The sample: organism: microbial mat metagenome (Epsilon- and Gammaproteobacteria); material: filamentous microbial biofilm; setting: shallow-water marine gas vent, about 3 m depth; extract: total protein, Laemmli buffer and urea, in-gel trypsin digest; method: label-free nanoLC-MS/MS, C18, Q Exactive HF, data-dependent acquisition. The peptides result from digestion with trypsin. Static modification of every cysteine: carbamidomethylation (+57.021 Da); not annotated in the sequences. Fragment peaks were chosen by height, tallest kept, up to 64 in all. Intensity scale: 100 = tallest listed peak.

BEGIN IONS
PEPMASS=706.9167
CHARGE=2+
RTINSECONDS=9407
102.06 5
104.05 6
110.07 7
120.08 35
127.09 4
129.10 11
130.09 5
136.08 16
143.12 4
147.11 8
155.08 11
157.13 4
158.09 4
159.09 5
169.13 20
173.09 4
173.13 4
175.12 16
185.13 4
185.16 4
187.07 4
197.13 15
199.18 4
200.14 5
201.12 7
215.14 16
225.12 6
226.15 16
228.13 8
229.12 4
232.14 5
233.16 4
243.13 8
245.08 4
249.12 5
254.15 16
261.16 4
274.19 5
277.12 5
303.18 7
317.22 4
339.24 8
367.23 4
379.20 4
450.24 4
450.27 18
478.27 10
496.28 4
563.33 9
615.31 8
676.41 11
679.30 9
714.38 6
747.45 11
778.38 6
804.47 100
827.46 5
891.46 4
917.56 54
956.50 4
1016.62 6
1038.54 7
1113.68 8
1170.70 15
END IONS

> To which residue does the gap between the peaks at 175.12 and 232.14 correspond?
That is a gap of 57.02, so it matches glycine (G) (residue mass 57.02).

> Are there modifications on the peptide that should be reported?
No reportable modification.

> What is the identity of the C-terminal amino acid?
The residue is arginine (R).

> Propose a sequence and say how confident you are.
ELGPVVAALLFAGR (very high)

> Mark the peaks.
a1 at 102.06, immonium F at 120.08, y1-NH3 at 158.09, y1 at 175.12, a2 at 215.14, b2-H2O at 225.12, y2 at 232.14, b2 at 243.13, internal GPV at 254.15, y3 at 303.18, internal LGPV at 367.23, b4-H2O at 379.20, y4 at 450.24, b5-H2O at 478.27, b5 at 496.28, y5 at 563.33, y6 at 676.41, y7 at 747.45, y9 at 917.56, y10 at 1016.62, y11 at 1113.68, y12 at 1170.70

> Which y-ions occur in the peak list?
y1, y2, y3, y4, y5, y6, y7, y9, y10, y11 and y12.